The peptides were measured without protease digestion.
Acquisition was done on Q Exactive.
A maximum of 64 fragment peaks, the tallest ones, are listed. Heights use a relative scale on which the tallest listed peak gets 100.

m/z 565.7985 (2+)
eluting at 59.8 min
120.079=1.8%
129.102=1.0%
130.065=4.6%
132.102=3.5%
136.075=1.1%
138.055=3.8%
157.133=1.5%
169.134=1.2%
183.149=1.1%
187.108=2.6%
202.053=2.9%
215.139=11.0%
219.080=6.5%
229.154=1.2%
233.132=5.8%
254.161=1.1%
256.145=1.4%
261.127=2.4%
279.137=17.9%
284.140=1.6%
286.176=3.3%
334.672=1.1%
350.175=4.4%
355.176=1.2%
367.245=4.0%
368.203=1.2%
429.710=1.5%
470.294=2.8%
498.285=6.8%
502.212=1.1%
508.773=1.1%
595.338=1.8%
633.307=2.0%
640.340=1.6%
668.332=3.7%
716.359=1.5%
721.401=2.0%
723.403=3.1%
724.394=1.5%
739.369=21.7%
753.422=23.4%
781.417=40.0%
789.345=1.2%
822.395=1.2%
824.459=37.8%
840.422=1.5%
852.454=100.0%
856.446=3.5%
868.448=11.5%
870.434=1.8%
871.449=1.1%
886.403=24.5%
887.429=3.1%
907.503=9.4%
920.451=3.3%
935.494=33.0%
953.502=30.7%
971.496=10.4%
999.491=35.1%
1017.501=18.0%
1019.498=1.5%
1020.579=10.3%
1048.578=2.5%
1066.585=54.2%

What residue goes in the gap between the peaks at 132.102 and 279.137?
A residue mass of 147.035, that of methionine (M) with oxidation, matches the observed gap of 147.035.

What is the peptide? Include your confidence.
#1 LPRMPWAM(ox)I (very high, 99%)

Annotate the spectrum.
y1 = 132.102; a2 = 183.149; y2-CH4SO = 215.139; y2-H2O = 261.127; y2 = 279.137; y3-CH4SO = 286.176; y3 = 350.175; PWA internal = 355.176; b3 = 367.245; a4 = 470.294; b4 = 498.285; PWAM(ox) internal = 502.212; b5 = 595.338; y5 = 633.307; PRMPW internal = 668.332; PRMPWA internal = 739.369; a6 = 753.422; b6 = 781.417; a7 = 824.459; b7 = 852.454; y7-CH4SO = 856.446; y7 = 920.451; b8-CH4SO = 935.494; y8-CH4SO = 953.502; a8 = 971.496; b8 = 999.491; y8 = 1017.501

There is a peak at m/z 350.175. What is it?
m/z 350.175 is assigned as y3, that is, the last 3 residues (AMI), charge 1+.